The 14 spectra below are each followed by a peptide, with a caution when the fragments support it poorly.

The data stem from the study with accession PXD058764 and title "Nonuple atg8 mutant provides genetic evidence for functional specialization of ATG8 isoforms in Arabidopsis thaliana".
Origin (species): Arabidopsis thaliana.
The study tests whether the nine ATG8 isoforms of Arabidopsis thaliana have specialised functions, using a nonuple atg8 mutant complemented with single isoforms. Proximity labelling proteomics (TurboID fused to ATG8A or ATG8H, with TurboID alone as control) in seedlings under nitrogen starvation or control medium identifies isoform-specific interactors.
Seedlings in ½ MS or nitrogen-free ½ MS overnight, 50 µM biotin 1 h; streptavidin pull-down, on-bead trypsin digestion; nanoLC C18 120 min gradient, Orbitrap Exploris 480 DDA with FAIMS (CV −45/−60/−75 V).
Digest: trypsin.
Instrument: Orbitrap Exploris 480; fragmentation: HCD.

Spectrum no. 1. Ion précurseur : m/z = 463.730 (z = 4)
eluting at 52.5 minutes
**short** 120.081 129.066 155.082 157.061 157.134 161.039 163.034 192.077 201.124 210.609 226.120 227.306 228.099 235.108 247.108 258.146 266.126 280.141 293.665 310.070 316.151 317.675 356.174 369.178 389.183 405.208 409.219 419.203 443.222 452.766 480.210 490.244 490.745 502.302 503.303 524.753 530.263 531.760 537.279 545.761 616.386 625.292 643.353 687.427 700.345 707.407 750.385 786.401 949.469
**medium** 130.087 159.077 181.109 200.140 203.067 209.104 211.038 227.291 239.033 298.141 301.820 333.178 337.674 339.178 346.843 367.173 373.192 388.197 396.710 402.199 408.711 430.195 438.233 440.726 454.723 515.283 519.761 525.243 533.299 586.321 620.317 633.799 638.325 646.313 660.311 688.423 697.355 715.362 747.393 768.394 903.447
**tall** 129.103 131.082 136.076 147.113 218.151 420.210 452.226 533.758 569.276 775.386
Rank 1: unknown

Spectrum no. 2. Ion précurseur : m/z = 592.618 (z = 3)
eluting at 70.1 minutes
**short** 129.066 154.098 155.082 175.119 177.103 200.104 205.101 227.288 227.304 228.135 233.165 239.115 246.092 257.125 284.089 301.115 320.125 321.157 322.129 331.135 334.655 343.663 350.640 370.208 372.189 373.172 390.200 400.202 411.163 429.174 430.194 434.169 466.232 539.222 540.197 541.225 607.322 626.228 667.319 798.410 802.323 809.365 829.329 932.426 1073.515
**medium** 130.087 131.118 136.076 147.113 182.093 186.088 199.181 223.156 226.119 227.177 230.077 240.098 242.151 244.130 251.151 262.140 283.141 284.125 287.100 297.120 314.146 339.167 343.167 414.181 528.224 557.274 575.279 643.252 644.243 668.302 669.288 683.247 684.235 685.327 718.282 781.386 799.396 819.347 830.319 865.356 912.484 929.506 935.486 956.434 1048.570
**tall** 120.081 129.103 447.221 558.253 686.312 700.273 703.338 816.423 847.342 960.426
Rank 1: QATMND[Dehydrated]GFILQQGQDK
Match confidence: 80%
Ion assignments: 120.081 immonium F, 847.342 b8, 816.423 y7, 700.273 b7, 686.312 y6-NH3, 129.103 y1-H2O, 447.221 y4, 703.338 y6, 960.426 b9, 558.253 y5-NH3, 575.279 y5, 819.347 a8, 799.396 y7-NH3, 929.506 y8, 262.140 y2, 643.252 b6, 147.113 y1, 242.151 int LQ, 685.327 y6-H2O, 199.181 int IL-CO, 912.484 y8-NH3, 314.146 int QQG, 557.274 y5-H2O, 528.224 b5-H2O, 830.319 b8-NH3, 284.125 b3-NH3, 414.181 b4-H2O, 283.141 b3-H2O, 186.088 int QG, 683.247 b7-NH3, 244.130 y2-H2O, 130.087 y1-NH3, 343.167 y6-H2O²⁺, 182.093 b2-H2O, 227.177 int IL, 373.172 y3-NH3, 430.194 y4-NH3, 798.410 y7-H2O, 429.174 int QGQD, 257.125 int QQ, 932.426 a9, 390.200 y3, 829.329 b8-H2O, 372.189 y3-H2O, 370.208 int LQQ, 301.115 int GQD, 246.092 int MN, 626.228 b6-NH3, 1073.515 b10, 200.104 b2, 343.663 y6-NH3²⁺, 400.202 y7-NH3²⁺

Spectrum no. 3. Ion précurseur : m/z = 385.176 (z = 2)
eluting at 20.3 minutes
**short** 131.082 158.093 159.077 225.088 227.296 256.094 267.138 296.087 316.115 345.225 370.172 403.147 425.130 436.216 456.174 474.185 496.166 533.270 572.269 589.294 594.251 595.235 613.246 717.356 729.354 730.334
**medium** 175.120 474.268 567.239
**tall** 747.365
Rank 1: SADEAVR + a sodium ion in place of a proton (+21.982 Da) (site open)
Match confidence: 90%
Ion assignments: 175.120 y1, 474.268 y4, 567.239 a6, 345.225 y3, 296.087 b3, 131.082 a2, 595.235 b6, 159.077 b2, 594.251 y5-NH3, 158.093 y1-NH3, 496.166 b5, 425.130 b4

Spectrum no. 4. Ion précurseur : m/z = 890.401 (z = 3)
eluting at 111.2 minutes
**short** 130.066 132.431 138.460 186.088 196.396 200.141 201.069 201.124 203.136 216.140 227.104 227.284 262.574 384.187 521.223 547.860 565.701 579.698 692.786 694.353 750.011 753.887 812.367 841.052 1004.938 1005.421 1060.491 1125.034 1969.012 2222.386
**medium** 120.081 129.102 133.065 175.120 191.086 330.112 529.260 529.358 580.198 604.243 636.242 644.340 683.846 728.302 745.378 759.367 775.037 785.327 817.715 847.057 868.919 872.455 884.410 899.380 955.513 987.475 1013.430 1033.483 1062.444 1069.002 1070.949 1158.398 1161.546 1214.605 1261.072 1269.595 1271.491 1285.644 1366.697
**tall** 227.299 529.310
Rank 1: MSEGQAMQAGELIANLDLDDPSAVR with a calcium ion in place of two protons (+37.947 Da) (unlocalised)
Match confidence: 90%
Ion assignments: 529.310 y5, 175.120 y1, 987.475 y9, 644.340 y6, 759.367 y7, 872.455 y8, 1069.002 y20²⁺, 1285.644 y12, 1214.605 y11, 1161.546 y22²⁺, 1269.595 y24²⁺, 191.086 a2, 1033.483 y19²⁺, 330.112 b3-H2O, 604.243 b6, 1158.398 b11, 817.715 y23³⁺, 1271.491 b12, 1261.072 y24-NH3²⁺, 884.410 p-H2O³⁺, 1060.491 y20-NH3²⁺, 186.088 int GQ, 201.069 b2-H2O

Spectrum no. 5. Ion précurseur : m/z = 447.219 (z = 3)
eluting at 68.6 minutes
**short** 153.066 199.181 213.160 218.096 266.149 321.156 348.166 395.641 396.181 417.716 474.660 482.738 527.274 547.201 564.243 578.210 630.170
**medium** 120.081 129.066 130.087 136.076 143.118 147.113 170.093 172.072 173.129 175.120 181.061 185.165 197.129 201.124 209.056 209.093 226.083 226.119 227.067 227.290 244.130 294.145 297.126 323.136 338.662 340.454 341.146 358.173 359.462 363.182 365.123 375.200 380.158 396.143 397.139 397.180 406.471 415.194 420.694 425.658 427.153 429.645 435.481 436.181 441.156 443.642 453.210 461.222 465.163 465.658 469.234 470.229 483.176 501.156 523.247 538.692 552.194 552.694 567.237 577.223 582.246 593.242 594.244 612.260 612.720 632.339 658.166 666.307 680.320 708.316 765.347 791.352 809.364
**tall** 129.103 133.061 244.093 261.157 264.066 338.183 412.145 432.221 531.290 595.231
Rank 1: DQIVDLTVGNNK with an aluminium ion in place of three protons (+23.958 Da); the site is not settled
Match confidence: 90%
Species: Homo sapiens
Ion assignments: 432.221 y4, 595.231 b5, 129.103 y1-H2O, 531.290 y5, 244.093 b2, 261.157 y2, 708.316 b6, 809.364 b7, 244.130 y2-NH3, 147.113 y1, 680.320 a6, 358.173 y3-NH3, 227.067 b2-NH3, 415.194 y4-NH3, 130.087 y1-NH3, 791.352 b7-H2O, 567.237 a5, 632.339 y6, 375.200 y3, 577.223 b5-H2O, 226.083 b2-H2O, 266.149 y5²⁺, 578.210 b5-NH3

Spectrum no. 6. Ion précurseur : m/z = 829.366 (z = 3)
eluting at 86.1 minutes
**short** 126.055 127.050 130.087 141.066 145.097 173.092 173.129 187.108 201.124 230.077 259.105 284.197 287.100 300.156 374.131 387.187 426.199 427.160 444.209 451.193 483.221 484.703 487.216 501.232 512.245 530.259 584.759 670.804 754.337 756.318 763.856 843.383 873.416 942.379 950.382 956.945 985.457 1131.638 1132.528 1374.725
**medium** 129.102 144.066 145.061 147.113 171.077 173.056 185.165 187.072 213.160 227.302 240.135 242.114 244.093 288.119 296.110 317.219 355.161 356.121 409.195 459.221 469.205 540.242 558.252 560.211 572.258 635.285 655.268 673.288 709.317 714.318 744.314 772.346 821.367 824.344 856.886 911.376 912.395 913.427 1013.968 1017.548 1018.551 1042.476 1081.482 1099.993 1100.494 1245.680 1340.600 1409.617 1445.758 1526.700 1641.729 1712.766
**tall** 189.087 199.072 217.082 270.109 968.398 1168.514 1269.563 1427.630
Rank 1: DTAN[Deamidated]GGGSLADVSATSIGSDHYIC[Methylthio]K
Match confidence: 90%
Intensity explained: 72%
Ion assignments: 199.072 b2-H2O, 968.398 y8, 189.087 a2, 270.109 b3-H2O, 1427.630 y13, 217.082 b2, 1269.563 y11, 1168.514 y10, 1081.482 y9, 709.317 y5, 1340.600 y12, 1641.729 y15, 296.110 y2, 1526.700 y14, 1100.494 y22²⁺ 13C, 1712.766 y16, 911.376 y7, 856.886 y16²⁺, 572.258 y4, 147.113 y1, 409.195 y3, 173.056 int N[Deamidated]G, 355.161 y5²⁺, 1099.993 y22²⁺, 1042.476 y21²⁺, 821.367 y15²⁺, 1409.617 y13-H2O, 129.102 y1-H2O, 145.061 int GS, 1013.968 y20²⁺, 288.119 b3, 824.344 y6, 714.318 y13²⁺, 187.072 int AN[Deamidated], 244.093 int AN[Deamidated]G, 635.285 y11²⁺, 913.427 y17²⁺, 763.856 y14²⁺, 950.382 y8-H2O, 173.092 int TA, 130.087 y1-NH3, 173.129 int SL-CO, 387.187 int SLAD, 145.097 int TA-CO, 484.703 y8²⁺, 127.050 int GS-H2O, 187.108 int VS, 584.759 y10²⁺, 300.156 int LAD, 670.804 y12²⁺, 259.105 int GGGS, 287.100 int N[Deamidated]GGG, 756.318 b9-H2O, 985.457 y19²⁺, 956.945 y18²⁺, 942.379 b11-H2O, 230.077 int N[Deamidated]GG, 201.124 int SL

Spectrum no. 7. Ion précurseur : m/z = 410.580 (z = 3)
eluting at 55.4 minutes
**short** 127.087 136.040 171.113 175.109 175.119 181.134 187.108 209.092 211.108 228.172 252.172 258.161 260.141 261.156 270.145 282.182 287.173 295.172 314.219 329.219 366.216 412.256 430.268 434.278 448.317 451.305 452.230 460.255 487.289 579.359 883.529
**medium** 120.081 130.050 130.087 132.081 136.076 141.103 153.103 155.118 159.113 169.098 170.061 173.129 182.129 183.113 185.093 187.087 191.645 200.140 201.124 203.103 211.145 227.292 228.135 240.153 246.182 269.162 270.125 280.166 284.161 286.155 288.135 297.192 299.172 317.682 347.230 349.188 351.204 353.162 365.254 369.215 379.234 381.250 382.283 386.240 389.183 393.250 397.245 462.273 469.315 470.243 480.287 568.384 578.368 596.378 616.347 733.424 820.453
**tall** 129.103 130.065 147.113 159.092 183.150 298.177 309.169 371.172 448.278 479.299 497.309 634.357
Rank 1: KAPISVWTTVK
Match confidence: 99%
Intensity explained: 72%
Ion assignments: 159.092 immonium W, 634.357 y5, 448.278 y4, 129.103 y1-H2O, 147.113 y1, 497.309 b5, 309.169 y5-NH3²⁺, 183.150 int PI-CO, 479.299 b5-H2O, 371.172 int WTT-H2O, 298.177 int PIS, 347.230 y3, 246.182 y2, 280.166 b3-NH3, 159.113 int SV-CO, 130.087 y1-NH3, 211.145 int PI, 596.378 b6, 397.245 int PISV, 616.347 y5-H2O, 733.424 y6, 469.315 a5, 200.140 b2, 317.682 y5²⁺, 820.453 y7, 393.250 b4-NH3, 173.129 int IS-CO, 568.384 a6, 297.192 b3, 185.093 int TT-H2O, 369.215 int APIS, 270.125 int WT-H2O, 288.135 int WT, 286.155 int VW, 169.098 int AP, 183.113 b2-NH3, 182.129 b2-H2O, 203.103 int TT, 480.287 b5-NH3, 201.124 int IS, 240.153 b5-H2O²⁺, 141.103 int AP-CO, 578.368 b6-H2O, 389.183 int WTT, 430.268 y4-H2O, 228.172 y2-H2O, 282.182 int API, 329.219 y3-H2O, 175.109 int TT-CO, 260.141 int WT-CO, 187.108 int SV, 258.161 int VW-CO

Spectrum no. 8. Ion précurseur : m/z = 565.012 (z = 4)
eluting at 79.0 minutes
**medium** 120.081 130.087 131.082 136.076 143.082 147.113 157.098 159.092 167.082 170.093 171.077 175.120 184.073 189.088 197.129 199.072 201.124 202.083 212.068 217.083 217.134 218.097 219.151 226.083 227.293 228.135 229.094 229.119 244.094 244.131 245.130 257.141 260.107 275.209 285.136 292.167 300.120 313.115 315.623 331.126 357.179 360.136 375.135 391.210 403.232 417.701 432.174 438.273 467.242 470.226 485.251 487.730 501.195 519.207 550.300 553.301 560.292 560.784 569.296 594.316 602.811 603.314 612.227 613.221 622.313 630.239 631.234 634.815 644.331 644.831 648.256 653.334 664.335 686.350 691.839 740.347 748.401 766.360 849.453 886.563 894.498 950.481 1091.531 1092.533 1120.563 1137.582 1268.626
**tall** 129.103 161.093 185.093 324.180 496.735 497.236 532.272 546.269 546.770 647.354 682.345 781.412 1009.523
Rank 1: TSQ[Deamidated]NSELNNMQDLVEDYKK
Match confidence: 80%
Other contenders: TSQN[Deamidated]SELNNMQDLVEDYKK (prob. 20%)
Species: Homo sapiens
Ion assignments for the first candidate: 682.345 y5, 129.103 y1-H2O, 781.412 y6, 1009.523 y8, 161.093 a2, 147.113 y1, 189.088 b2, 438.273 y3, 894.498 y7, 553.301 y4, 560.784 y9-NH3²⁺, 630.239 b6-H2O, 1137.582 y9, 519.207 b5, 634.815 y10²⁺, 300.120 b3-H2O, 501.195 b5-H2O, 275.209 y2, 560.292 y9-H2O²⁺, 432.174 b4, 648.256 b6, 130.087 y1-NH3, 136.076 immonium Y, 313.115 int SQ[Deamidated]N-H2O, 1120.563 y9-NH3, 331.126 int SQ[Deamidated]N, 171.077 b2-H2O, 664.335 y5-H2O, 691.839 y11²⁺, 1268.626 y10, 740.347 y12-NH3²⁺, 357.179 int ELN, 375.135 int MQD, 360.136 int NNM, 569.296 y9²⁺, 391.210 y6²⁺

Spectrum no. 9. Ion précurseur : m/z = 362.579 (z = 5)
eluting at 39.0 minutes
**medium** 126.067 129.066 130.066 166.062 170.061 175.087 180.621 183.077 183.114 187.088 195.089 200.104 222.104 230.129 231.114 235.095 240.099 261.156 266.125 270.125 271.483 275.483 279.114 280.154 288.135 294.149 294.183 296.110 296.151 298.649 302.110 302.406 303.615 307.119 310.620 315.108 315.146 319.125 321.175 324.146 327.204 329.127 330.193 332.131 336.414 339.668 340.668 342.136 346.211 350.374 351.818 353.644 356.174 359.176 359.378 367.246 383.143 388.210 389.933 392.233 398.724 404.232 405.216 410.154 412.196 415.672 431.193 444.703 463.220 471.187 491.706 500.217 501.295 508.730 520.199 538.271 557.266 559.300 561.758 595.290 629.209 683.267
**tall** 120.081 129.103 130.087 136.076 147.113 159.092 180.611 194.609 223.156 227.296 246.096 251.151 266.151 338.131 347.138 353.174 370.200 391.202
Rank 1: HIHIWH[Oxidation]GSEHHQFK
Match confidence: 40%
Other contenders: HIHIWHGSEH[Oxidation]HQFK (prob. 20%); HIHIW[Oxidation]HGSEHHQFK (prob. 10%)
Ion assignments for the first candidate: 120.081 immonium F, 129.103 y1-H2O, 147.113 y1, 370.200 b3-H2O, 223.156 a2, 130.087 y1-NH3, 251.151 b2, 159.092 immonium W, 194.609 b3²⁺, 388.210 b3, 359.176 p-NH3⁵⁺, 405.216 y3-NH3, 280.154 y4²⁺, 294.183 y2, 359.378 p-NH3⁵⁺ 13C, 501.295 b4, 463.220 b11³⁺, 404.232 y3-H2O, 561.758 y9²⁺, 557.266 b9²⁺, 559.300 y4

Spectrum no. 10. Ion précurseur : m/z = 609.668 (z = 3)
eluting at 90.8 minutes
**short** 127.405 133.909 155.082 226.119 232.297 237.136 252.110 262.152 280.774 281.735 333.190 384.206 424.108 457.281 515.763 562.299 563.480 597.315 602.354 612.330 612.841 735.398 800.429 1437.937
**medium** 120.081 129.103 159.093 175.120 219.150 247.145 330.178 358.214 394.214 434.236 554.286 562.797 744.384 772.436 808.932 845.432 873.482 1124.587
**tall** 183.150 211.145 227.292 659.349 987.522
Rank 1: [Delta:H(2)C(2)]-ALFVFVHNTLPQTASR
Match confidence: 90%
Intensity explained: 79%
Ion assignments: 183.150 a2, 659.349 y6, 211.145 b2, 987.522 y9, 1124.587 y10, 562.797 y10²⁺, 247.145 int FV, 358.214 b3, 394.214 int FVF, 772.436 y7, 873.482 y8, 330.178 y6²⁺, 219.150 int FV-CO, 120.081 immonium F, 554.286 y10-NH3²⁺, 808.932 y14²⁺, 175.120 y1, 434.236 y4, 333.190 y3, 226.119 int PQ, 237.136 int VH, 735.398 y13²⁺, 612.330 y11²⁺, 252.110 int HN, 562.299 y5, 262.152 y2, 457.281 b4, 384.206 int FVH

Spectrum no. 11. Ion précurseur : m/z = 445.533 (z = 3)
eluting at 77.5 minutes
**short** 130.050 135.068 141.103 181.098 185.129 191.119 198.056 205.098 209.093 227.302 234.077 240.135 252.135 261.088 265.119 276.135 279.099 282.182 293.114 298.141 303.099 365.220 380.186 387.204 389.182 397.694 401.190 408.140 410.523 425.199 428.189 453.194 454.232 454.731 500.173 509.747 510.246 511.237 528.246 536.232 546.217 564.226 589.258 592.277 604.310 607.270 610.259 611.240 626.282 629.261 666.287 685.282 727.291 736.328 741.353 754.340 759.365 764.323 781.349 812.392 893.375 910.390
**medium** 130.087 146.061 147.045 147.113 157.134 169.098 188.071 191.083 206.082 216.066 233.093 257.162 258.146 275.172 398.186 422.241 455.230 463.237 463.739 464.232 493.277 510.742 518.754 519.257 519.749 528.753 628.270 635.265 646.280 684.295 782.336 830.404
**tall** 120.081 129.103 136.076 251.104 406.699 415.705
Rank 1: DYEPAIEAFQK and an aluminium ion in place of three protons (+23.958 Da), position not fixed by the fragments
Match confidence: 90%
Ion assignments: 251.104 a2, 415.705 y7²⁺, 136.076 immonium Y, 406.699 y7-H2O²⁺, 129.103 y1-H2O, 120.081 immonium F, 147.113 y1, 464.232 y8²⁺, 130.087 y1-NH3, 157.134 int AI-CO, 519.749 y9-H2O²⁺, 646.280 y5, 528.753 y9²⁺, 258.146 y2-NH3, 628.270 y5-H2O, 422.241 y3, 169.098 int PA, 257.162 y2-H2O, 830.404 y7, 493.277 y4, 455.230 y8-H2O²⁺, 275.172 y2, 265.119 int YE-CO, 141.103 int PA-CO, 279.099 b2, 759.365 y6, 812.392 y7-H2O, 185.129 int AI, 500.173 int E[Cation:Al]AFQ, 380.186 y6²⁺, 741.353 y6-H2O, 293.114 int YE, 282.182 int PAI, 276.135 int FQ, 261.088 b2-H2O, 298.141 int EPA, 408.140 b3

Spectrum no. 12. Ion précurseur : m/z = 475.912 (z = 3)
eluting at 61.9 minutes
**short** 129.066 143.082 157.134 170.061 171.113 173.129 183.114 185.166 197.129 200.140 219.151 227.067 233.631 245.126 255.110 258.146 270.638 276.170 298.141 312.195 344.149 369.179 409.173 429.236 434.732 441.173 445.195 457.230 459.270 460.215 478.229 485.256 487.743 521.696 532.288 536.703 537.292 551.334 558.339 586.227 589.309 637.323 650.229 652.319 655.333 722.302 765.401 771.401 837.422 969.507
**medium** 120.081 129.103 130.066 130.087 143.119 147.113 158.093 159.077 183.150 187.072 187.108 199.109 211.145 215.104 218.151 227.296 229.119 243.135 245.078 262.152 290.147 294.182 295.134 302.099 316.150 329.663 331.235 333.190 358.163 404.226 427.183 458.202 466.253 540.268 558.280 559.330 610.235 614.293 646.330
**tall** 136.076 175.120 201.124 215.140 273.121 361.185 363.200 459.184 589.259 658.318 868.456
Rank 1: IEDVTPIPT[Dehydrated]DSTR
Match confidence: 80%
Other contenders: IEDVTPIPTD[Dehydrated]STR (prob. 10%)
Ion assignments for the first candidate: 175.120 y1, 658.318 y6, 363.200 y3, 868.456 y8, 215.140 a2, 158.093 y1-NH3, 243.135 b2, 294.182 int IPT[Dehydrated], 540.268 b5-H2O, 558.280 b5, 329.663 y6²⁺, 358.163 b3, 316.150 int DVT, 298.141 int DVT-H2O, 655.333 b6, 969.507 y9, 344.149 int EDV, 485.256 y9²⁺, 434.732 y8²⁺, 771.401 y7, 637.323 b6-H2O, 429.236 a4, 445.195 int EDVT, 457.230 b4, 460.215 y4-H2O, 478.229 y4, 276.170 y2, 312.195 int TPI

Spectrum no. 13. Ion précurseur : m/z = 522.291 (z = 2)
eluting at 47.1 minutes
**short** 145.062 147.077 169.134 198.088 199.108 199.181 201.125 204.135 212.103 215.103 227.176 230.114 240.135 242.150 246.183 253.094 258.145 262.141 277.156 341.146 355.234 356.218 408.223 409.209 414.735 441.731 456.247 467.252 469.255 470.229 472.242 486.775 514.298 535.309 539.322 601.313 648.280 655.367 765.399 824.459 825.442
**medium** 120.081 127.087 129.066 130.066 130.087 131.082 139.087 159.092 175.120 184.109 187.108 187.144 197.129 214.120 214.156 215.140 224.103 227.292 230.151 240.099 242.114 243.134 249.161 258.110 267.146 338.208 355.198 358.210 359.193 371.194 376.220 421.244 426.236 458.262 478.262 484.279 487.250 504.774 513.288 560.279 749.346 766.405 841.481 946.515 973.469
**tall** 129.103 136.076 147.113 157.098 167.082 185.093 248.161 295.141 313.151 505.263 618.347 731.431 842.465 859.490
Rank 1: [Delta:H(2)C(2)]-ASQLLEQTK
Match confidence: 85%
Intensity explained: 69%
Ion assignments: 157.098 a2, 618.347 y5, 731.431 y6, 295.141 b3-H2O, 129.103 y1-H2O, 185.093 b2, 313.151 b3, 505.263 y4, 842.465 y7-NH3, 248.161 y2, 859.490 y7, 147.113 y1, 167.082 b2-H2O, 376.220 y3, 487.250 y4-H2O, 359.193 y3-NH3, 426.236 b4, 130.087 y1-NH3, 358.210 y3-H2O, 421.244 y7-H2O²⁺, 841.481 y7-H2O, 338.208 int LLE-H2O, 230.151 y2-H2O, 371.194 int LEQ, 513.288 p-H2O²⁺, 214.156 int QL-CO, 258.110 int EQ, 484.279 int QLLE, 215.140 int LE-CO, 946.515 y8, 240.099 int EQ-H2O, 243.134 int LE, 472.242 int LEQT, 199.181 int LL-CO, 230.114 int QT, 227.176 int LL, 355.234 int QLL, 242.150 int QL, 539.322 b5, 408.223 b4-H2O, 212.103 int QT-H2O, 409.209 b4-NH3, 356.218 int LLE

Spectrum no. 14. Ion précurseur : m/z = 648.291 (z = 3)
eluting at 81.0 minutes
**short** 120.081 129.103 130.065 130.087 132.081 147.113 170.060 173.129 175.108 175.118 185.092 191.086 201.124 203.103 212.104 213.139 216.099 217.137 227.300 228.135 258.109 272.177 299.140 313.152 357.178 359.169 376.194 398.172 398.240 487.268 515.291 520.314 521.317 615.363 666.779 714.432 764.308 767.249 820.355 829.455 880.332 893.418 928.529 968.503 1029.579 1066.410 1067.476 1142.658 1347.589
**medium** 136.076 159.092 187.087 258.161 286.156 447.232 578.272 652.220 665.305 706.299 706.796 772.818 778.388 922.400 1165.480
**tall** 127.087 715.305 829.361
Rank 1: VWLDPNESSDISMANSR and a sodium ion in place of a proton (+21.982 Da), position not fixed by the fragments
Match confidence: 90%
Ion assignments: 715.305 y13²⁺, 829.361 y15²⁺, 665.305 y6, 286.156 b2, 258.161 a2, 922.400 y16²⁺, 772.818 y14²⁺, 447.232 y4, 1165.480 b10, 578.272 y5, 778.388 y7, 159.092 immonium W, 706.796 y13-NH3²⁺, 652.220 int PNE[Cation:Na]SSD, 706.299 y13-H2O²⁺, 175.118 y1, 201.124 int IS, 820.355 y15-H2O²⁺, 173.129 int IS-CO, 376.194 y3, 666.779 y12²⁺, 764.308 y14-NH3²⁺, 893.418 y8, 1347.589 b12-H2O, 212.104 int PN, 359.169 y3-NH3, 1067.476 y10